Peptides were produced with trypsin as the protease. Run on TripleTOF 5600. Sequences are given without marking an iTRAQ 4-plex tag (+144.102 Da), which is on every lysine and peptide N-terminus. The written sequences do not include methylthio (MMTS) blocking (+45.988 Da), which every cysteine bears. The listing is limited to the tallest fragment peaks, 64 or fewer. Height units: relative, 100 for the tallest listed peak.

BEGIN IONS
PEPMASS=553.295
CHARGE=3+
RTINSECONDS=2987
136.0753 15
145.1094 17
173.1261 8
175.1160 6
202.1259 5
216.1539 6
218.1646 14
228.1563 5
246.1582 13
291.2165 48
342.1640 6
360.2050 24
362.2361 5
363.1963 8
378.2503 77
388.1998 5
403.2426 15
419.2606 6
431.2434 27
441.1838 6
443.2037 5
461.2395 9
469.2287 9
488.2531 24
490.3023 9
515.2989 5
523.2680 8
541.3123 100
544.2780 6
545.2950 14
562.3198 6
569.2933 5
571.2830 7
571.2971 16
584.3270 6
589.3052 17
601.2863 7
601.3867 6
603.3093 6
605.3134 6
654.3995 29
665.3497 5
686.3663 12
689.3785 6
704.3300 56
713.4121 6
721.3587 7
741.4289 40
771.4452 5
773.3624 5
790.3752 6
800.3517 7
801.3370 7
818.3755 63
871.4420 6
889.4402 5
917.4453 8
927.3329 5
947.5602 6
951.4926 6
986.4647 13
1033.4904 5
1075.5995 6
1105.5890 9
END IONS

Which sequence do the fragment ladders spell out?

The uncharged mass of the precursor at m/z 553.295 (3+) is 1656.863 Da.

We read the y series from the C-terminus, starting from water plus a proton (19.018):
y1 291.2165: +272.1987 = K(+144.10)
y2 378.2503: +87.0338 = S
y3 541.3123: +163.0620 = Y
y4 654.3995: +113.0872 = L/I
y5 741.4289: +87.0294 = S
From the last y ion to the intact peptide (MH+): 916.44 = residues not identified by this step

b series | from N-terminus | start H+ (1.007):
b1 246.1582: +245.1509 = T with the terminal +144.10
b2 360.2050: +114.0468 = N
b3 431.2434: +71.0384 = A
b4 488.2531: +57.0097 = G
b5 589.3052: +101.0521 = T
b6 704.3300: +115.0248 = D
b7 818.3755: +114.0455 = N
b8 917.4453: +99.0698 = V

For the matched peptide, TNAGTDNVSIYSK, the calculated mass is 1656.856 Da. Telling L from I takes more than these masses.

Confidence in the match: very strong, 99%
Matched peaks: immonium Y = 136.0753 | cleaved tag = 145.1094 | a1 = 218.1646 | b1 = 246.1582 | y1 = 291.2165 | b2 = 360.2050 | y2 = 378.2503 | a3 = 403.2426 | b3 = 431.2434 | b4 = 488.2531 | y3 = 541.3123 | b5-18 = 571.2971 | b5 = 589.3052 | y10-18^2 = 605.3134 | y4 = 654.3995 | b6 = 704.3300 | y5 = 741.4289 | b7-18 = 800.3517 | b7-17 = 801.3370 | b7 = 818.3755 | b8 = 917.4453 | b9-18 = 986.4647